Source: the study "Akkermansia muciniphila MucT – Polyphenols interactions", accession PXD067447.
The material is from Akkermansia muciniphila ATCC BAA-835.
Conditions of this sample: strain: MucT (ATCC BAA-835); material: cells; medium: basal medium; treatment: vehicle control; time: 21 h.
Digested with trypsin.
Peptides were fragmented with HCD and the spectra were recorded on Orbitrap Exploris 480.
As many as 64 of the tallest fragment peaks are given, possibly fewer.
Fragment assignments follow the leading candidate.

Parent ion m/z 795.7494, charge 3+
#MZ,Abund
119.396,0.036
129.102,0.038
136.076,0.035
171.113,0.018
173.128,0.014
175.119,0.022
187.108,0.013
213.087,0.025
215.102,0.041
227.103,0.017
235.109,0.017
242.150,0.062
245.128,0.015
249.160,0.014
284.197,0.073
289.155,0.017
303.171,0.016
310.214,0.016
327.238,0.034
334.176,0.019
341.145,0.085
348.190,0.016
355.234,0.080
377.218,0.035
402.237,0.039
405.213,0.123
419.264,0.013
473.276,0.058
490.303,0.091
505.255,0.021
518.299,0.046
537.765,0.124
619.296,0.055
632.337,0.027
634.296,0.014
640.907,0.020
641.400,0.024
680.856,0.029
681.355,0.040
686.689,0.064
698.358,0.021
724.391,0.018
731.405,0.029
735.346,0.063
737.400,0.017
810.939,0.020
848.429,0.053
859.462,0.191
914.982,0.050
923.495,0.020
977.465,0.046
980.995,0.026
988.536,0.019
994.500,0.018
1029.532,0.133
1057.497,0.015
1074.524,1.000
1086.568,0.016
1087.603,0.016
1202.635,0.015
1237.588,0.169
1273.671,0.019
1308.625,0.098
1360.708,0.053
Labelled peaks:
  175.119 y1+
  632.337 y5+
  731.405 y6+
  988.536 y8+
  1087.603 y9+
  1202.635 y10+
  1273.671 y11+
  1360.708 y12+
  680.856 y12++
  737.400 y13++
  810.939 y14++
  859.462 y15++
  923.495 y16++
  980.995 y17++
  1029.532 y18++
  686.689 y18+++
  215.102 b2+
  914.982 y16-NH3++
  187.108 a2+
  341.145 internal-PDQ
  348.190 internal-FIS
  681.355 y12++ isotope
Interpretation: VDIPDQPFISADVEKVQTVER 99%
Share of listed intensity explained: 26%; Bond coverage: 15 of 20; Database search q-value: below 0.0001; Taxon: Akkermansia muciniphila; Observed mass: 2384.226 Da; Residues whose order the peaks leave open: V1-D2, E14-K15, Q17-E20
Looks chimeric with: LGIAYPEITEMQAR (2+), giving b2+ 171.113, b3+ 284.197, b4+ 355.234, y4+ 505.255, b5+ 518.299, y5+ 634.296, y6+ 735.346, y7+ 848.429, y9+ 1074.524, y10+ 1237.588, y11+ 1308.625